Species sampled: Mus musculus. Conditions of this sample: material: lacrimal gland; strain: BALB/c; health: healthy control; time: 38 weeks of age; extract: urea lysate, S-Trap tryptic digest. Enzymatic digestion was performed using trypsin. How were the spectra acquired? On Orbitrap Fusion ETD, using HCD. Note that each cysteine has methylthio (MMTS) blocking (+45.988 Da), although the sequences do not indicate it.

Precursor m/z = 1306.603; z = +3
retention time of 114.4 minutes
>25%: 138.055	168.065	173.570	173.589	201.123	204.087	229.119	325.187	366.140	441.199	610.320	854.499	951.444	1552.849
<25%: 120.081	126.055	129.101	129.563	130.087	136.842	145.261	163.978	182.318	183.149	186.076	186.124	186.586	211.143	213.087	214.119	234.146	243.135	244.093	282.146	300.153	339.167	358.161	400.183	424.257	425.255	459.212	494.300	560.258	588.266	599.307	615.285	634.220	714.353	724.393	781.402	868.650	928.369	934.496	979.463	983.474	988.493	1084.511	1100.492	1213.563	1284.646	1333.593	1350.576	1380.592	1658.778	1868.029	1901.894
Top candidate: ENLEFTMTNNGHTVSIDLPPSMYLETSDGTEFISK
Probability: 0.90
Calculated mass: 3916.8023 Da | Share of listed intensity explained: 20% | Residues whose order the peaks leave open: E1-N2, L3-L18, P19-L24, S27-D28, T30-E31, F32-I33, S34-K35
Fragment annotation: 234.146 is y2; 494.300 is y4; 724.393 is y6; 781.402 is y7; 983.474 is y9; 1084.511 is y10; 1213.563 is y11; 1901.894 is y17; 951.444 is y17++; 244.093 is b2; 130.087 is y1-NH3; 339.167 is b3-H2O; 615.285 is b5-H2O; 120.081 is immonium F